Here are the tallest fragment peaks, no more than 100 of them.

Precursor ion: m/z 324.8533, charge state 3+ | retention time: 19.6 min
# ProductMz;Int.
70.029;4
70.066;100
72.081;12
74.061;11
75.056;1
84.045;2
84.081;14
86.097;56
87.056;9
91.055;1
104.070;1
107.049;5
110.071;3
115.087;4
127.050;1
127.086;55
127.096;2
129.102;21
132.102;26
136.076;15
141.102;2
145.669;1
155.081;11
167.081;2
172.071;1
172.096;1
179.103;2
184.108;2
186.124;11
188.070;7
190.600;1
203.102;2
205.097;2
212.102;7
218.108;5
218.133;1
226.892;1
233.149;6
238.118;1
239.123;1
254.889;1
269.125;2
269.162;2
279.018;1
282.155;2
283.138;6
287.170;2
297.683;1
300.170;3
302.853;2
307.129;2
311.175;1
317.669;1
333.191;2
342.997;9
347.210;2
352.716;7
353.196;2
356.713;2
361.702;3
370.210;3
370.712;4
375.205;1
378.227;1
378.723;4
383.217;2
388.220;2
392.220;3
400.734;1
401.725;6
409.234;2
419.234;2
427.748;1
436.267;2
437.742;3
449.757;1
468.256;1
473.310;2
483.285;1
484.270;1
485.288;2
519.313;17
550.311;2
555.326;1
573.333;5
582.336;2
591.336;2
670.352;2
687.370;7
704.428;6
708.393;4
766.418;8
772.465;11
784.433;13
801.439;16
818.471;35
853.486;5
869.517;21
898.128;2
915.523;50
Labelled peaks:
132.102 → y1
233.149 → y2
519.313 → y5
704.428 → y7
352.716 → y7²⁺
818.471 → y8
915.523 → y9
155.081 → b2
269.125 → b3
801.439 → y8-NH3
400.734 → y8-H2O²⁺
449.757 → y9-NH3²⁺
311.175 → b7-H2O²⁺
361.702 → b8-H2O²⁺
127.086 → a2
172.071 → internal-NG
184.108 → internal-PN-CO
186.124 → internal-GK
203.102 → internal-TT
212.102 → internal-PN
269.162 → internal-GKT-H2O
287.170 → internal-GKT
388.220 → internal-GKTT
582.336 → internal-PNGKGK
70.066 → immonium P
74.061 → immonium T
84.081 → immonium K-NH3
86.097 → immonium L/I
87.056 → immonium N
Candidates:
1. GPNGKGKTTL: 98%
Formula: C41H73N13O14
Calculated mass: 971.5400 Da
Share of listed intensity explained: 64%
Cleavages seen: 6 of 9
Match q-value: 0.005
Neutral mass: 971.538 Da
Residues the ladder does not order: G4-K5, G6-T8

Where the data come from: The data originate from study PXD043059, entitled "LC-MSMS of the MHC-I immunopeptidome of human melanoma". Source organism: Homo sapiens. Sample conditions: extract: MHC class I immunoprecipitated peptides. Enzyme: none (no digestion step). Which instrument? orbitrap.